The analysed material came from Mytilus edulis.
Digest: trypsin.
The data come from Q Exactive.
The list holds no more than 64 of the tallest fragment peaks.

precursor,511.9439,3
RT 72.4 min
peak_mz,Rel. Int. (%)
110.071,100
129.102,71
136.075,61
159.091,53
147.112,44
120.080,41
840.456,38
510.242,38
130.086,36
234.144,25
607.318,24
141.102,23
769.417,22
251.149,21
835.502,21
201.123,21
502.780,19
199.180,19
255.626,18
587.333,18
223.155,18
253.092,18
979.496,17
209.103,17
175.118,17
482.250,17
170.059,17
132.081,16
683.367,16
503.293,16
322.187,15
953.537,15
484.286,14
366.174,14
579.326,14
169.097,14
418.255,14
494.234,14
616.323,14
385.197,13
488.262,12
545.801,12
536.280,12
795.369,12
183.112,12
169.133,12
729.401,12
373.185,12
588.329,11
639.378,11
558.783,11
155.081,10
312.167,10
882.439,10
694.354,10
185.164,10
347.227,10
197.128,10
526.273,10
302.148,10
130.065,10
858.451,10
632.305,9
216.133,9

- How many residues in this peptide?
  Length: 15 residues.

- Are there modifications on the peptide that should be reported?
  No, nothing to report.

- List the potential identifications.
  APGFAHLAGLDHISK
Match confidence: 99%
Close rivals: none close

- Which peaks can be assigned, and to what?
  110.07 is Imm-H | 120.08 is Imm-F | 129.10 is y1-H2O | 130.09 is y1-NH3 | 141.10 is a2 | 147.11 is y1 | 169.10 is b2 | 216.13 is y2-H2O | 234.14 is y2 | 302.15 is int PGF | 322.19 is int AHL | 347.23 is y3 | 366.17 is int LDH | 373.19 is b4 | 484.29 is y4 | 488.26 is y14(3+) | 510.24 is int PGFAH | 545.80 is y10(2+) | 683.37 is y13(2+) | 769.42 is y7 | 840.46 is y8 | 953.54 is y9